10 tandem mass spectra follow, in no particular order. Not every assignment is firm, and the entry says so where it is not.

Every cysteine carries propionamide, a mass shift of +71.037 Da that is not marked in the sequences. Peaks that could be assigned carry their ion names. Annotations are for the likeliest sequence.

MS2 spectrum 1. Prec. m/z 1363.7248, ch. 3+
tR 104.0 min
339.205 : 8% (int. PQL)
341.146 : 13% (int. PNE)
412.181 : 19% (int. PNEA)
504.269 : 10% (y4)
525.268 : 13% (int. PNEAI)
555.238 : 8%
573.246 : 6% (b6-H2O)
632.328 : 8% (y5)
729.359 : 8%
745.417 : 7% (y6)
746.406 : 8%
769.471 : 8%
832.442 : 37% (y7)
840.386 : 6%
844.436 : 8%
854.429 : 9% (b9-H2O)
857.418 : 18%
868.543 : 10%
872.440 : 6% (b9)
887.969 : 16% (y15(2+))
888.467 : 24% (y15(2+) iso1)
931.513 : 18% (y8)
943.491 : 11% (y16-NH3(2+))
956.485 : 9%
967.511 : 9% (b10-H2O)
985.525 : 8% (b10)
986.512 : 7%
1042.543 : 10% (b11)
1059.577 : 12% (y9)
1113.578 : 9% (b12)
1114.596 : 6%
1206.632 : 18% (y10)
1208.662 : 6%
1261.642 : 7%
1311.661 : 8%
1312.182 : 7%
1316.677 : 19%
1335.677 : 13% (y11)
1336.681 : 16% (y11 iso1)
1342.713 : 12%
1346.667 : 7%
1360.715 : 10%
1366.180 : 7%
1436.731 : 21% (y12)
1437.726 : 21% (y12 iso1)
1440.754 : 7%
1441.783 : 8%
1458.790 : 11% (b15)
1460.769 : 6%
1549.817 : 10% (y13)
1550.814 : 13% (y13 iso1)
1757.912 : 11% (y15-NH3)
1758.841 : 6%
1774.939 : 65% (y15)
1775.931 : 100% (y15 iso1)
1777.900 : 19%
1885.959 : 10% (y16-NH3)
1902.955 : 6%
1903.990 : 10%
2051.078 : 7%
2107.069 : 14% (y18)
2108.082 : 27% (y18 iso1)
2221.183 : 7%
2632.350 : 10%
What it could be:
#1 SSVSTEPLALGAFVVPNEAIGFQPQLTEFQVSLQDLEK (0.90)

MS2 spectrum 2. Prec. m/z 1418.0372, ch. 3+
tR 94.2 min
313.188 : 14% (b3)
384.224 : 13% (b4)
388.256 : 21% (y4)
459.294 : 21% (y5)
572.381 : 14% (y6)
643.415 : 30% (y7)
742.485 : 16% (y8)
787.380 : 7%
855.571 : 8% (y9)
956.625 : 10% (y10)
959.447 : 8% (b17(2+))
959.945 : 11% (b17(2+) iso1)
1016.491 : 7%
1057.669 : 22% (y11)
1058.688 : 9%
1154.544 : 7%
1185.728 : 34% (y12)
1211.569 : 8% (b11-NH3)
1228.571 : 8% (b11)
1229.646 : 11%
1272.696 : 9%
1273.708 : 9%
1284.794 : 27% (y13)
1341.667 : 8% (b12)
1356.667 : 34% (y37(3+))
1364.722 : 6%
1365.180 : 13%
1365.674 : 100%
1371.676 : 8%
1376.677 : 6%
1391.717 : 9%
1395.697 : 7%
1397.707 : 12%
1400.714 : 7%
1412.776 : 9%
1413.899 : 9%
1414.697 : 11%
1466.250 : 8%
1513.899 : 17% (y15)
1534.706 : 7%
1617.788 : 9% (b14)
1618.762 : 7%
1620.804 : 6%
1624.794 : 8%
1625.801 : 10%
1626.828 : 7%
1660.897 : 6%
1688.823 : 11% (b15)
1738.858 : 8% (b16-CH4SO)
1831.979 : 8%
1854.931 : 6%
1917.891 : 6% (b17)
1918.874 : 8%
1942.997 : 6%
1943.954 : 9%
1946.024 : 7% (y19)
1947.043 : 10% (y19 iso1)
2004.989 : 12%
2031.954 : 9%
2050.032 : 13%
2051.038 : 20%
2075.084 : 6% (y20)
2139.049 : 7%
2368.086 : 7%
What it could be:
#1 AIQAYGM(ox)KPHDIFEANDLFENGNM(ox)TQVQTTLVALAGLAK (0.99)

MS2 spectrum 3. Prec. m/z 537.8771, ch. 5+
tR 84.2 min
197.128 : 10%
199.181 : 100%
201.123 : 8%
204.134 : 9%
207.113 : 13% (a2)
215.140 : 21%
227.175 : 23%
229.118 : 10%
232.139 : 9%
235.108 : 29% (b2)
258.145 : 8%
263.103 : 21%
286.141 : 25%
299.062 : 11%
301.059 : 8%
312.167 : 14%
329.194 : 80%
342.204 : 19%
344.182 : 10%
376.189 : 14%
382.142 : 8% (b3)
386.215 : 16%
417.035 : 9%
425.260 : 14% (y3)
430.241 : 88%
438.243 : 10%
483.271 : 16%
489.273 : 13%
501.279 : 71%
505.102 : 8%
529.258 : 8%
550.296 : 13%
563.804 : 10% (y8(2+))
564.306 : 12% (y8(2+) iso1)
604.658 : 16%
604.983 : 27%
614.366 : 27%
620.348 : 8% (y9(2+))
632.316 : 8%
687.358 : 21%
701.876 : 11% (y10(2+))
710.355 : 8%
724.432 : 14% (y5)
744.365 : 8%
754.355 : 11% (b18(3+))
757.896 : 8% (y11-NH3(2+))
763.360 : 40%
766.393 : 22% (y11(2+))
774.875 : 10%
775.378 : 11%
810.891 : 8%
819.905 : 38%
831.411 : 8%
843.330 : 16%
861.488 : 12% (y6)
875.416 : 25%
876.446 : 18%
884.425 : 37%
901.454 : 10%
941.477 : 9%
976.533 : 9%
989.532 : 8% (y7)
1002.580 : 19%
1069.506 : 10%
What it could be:
#1 AYM(ox)LM(ox)TLQGLEYLHQHWILHR (0.90)

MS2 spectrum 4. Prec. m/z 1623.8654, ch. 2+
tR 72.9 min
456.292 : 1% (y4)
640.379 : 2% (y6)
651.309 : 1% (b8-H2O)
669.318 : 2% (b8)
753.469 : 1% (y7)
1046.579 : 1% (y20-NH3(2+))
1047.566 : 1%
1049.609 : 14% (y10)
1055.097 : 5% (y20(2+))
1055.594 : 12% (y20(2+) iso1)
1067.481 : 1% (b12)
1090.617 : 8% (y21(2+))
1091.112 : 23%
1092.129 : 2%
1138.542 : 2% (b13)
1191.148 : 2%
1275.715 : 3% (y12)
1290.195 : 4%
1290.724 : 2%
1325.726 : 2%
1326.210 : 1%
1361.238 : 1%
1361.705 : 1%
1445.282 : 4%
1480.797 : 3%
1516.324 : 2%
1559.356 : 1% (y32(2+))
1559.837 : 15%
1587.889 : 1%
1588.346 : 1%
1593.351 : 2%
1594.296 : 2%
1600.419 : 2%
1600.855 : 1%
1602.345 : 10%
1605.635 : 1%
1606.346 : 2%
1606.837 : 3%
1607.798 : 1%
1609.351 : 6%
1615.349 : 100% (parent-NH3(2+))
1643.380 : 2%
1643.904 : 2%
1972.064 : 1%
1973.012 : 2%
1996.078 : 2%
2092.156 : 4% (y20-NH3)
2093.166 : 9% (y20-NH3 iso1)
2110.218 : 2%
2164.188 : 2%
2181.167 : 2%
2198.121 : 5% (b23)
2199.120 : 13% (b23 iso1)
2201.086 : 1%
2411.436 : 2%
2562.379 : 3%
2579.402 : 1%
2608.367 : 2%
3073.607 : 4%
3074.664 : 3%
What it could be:
#1 ESAAPAAAPTAEAPPPSVVTRPEPQALPSPAIR (0.90)

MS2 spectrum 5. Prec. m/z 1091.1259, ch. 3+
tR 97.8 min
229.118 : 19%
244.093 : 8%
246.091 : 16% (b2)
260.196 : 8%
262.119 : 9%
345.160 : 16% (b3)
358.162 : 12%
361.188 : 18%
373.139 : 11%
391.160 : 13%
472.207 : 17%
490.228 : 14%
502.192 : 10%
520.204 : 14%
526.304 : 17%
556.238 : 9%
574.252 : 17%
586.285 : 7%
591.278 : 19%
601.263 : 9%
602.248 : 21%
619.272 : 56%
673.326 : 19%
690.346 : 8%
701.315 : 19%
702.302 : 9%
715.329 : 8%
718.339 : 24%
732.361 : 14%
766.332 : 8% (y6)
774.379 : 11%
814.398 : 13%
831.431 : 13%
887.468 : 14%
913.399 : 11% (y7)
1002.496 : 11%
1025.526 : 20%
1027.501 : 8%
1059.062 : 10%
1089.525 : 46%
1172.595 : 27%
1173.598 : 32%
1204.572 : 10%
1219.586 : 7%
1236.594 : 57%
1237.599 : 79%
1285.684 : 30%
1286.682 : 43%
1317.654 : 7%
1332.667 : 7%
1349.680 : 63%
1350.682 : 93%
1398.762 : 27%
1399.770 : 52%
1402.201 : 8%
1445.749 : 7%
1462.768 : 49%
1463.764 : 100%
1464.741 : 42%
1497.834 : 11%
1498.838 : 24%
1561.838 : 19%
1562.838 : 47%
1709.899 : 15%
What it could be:
#1 CAVSDVEMQEHYDEFFEEVFTEMEEK (0.60)

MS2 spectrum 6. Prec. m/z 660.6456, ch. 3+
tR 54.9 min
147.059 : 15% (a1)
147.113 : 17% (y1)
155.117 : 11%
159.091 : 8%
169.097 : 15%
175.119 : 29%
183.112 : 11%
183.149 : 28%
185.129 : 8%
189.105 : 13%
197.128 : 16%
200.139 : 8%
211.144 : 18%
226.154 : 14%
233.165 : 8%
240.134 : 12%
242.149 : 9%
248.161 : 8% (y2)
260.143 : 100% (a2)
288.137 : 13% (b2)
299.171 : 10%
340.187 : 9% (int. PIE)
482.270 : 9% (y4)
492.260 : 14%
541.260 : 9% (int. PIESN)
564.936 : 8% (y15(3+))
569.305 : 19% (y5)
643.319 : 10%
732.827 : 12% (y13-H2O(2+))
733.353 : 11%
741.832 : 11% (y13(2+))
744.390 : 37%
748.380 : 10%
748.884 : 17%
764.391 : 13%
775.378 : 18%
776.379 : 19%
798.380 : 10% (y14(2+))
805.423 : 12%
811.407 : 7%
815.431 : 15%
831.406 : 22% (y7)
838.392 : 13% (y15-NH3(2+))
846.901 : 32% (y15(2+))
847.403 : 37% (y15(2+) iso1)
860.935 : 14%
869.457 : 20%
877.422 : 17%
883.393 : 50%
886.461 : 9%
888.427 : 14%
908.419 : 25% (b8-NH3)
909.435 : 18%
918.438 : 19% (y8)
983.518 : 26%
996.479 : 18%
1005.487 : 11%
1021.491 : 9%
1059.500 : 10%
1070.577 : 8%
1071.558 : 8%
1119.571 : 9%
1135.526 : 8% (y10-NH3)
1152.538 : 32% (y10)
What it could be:
#1 CLPIESNPHSFDSPHTK (0.99)

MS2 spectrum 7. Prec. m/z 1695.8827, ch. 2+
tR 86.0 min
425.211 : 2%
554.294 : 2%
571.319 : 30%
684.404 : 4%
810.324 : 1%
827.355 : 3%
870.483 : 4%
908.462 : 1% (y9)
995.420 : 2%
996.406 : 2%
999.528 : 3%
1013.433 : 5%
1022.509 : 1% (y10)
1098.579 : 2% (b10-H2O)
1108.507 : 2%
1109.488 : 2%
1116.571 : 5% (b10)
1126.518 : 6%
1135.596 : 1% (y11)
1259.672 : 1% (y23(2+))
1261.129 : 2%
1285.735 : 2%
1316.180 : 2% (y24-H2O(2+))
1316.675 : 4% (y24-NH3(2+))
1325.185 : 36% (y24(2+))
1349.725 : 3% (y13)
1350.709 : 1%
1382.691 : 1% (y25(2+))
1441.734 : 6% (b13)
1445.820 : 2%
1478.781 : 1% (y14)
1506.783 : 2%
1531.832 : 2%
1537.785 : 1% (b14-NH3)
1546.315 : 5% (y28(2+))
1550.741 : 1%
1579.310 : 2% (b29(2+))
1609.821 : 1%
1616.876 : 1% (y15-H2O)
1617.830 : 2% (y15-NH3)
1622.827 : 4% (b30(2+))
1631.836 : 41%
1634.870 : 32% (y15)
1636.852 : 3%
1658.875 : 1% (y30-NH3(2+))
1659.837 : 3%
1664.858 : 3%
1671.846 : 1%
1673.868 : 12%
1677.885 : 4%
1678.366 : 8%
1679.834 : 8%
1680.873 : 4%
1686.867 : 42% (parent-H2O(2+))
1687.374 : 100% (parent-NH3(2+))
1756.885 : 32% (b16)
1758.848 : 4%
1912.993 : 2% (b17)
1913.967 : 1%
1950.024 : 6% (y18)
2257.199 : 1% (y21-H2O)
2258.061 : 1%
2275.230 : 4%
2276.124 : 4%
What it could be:
#1 GIEILTDMSRPVELSDRETLLNSATTSLNSK (0.90)

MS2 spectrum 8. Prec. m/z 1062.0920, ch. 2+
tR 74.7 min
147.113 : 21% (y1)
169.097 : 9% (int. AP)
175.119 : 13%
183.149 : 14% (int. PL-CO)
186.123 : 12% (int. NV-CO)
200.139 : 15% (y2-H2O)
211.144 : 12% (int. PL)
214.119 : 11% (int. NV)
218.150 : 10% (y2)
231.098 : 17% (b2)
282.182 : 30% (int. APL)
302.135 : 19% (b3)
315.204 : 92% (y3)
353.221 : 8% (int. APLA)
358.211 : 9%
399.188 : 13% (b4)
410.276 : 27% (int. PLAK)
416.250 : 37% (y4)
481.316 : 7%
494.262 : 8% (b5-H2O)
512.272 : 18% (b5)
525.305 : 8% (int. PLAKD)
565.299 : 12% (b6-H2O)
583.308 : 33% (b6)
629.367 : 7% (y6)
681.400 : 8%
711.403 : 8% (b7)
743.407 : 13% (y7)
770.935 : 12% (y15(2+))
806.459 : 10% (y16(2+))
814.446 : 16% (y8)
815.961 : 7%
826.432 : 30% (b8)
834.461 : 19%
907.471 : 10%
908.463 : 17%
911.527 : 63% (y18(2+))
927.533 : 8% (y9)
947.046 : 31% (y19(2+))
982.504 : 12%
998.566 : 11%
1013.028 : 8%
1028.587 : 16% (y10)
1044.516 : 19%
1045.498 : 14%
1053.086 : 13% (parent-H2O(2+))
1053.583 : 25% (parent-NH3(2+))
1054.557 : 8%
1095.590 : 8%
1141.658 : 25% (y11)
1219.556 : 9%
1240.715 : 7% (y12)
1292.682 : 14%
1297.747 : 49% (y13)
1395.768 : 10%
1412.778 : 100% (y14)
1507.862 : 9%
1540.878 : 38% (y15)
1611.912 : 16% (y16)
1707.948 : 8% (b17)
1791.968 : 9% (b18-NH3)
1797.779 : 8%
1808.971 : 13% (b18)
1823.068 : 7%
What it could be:
#1 TEAPLAKDGVLTLANNVTPAK (0.99)

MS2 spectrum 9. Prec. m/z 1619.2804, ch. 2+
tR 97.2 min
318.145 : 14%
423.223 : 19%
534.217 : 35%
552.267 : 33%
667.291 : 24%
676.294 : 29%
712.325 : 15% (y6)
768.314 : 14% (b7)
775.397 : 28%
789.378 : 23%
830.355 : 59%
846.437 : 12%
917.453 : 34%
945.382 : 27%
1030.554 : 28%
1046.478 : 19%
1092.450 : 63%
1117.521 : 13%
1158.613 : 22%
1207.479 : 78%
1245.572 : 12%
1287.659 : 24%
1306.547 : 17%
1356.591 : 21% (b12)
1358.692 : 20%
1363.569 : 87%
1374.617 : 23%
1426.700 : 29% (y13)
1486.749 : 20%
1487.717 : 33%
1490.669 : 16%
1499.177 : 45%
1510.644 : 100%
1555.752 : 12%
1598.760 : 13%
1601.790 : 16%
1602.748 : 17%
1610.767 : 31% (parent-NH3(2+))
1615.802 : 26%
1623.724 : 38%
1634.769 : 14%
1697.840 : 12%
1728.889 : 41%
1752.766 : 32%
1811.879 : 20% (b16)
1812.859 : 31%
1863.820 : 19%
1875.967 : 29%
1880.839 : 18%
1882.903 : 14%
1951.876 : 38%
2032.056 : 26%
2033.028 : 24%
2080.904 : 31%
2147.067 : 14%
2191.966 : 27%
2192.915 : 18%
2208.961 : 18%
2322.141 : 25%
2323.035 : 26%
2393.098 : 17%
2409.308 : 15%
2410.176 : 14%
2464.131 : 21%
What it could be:
#1 SADLEHDQTMLDKLVDGLATSWVNSSNYK (0.60)

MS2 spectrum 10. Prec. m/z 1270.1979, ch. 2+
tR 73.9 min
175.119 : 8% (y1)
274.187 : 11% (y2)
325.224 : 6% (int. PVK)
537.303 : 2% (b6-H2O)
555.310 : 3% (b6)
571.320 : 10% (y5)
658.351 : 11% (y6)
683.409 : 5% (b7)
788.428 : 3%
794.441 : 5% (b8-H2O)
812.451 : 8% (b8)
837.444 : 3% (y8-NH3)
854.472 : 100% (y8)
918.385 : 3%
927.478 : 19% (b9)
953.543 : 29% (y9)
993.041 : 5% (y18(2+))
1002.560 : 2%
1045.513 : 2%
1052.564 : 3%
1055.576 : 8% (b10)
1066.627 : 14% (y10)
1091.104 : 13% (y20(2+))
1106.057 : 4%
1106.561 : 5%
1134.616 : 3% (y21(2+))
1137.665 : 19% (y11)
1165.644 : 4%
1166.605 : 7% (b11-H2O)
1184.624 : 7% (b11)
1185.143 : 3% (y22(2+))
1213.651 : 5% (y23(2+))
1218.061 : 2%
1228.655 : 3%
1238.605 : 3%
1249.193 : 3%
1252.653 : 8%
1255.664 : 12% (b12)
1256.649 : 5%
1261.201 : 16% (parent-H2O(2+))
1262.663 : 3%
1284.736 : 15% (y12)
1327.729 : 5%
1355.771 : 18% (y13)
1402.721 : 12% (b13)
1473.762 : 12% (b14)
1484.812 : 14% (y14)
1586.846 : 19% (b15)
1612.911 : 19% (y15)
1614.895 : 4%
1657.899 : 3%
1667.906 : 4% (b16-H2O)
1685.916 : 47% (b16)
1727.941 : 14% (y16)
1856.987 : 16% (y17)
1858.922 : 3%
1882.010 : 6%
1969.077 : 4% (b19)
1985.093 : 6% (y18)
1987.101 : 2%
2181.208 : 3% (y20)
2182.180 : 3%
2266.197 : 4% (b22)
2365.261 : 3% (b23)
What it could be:
#1 IGTSPVKEDKEAFAIVPVSPAEVR (0.99)

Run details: organism=Homo sapiens. The proteins had been digested by trypsin. The instrument in this experiment was Q Exactive HF; ions were fragmented by HCD.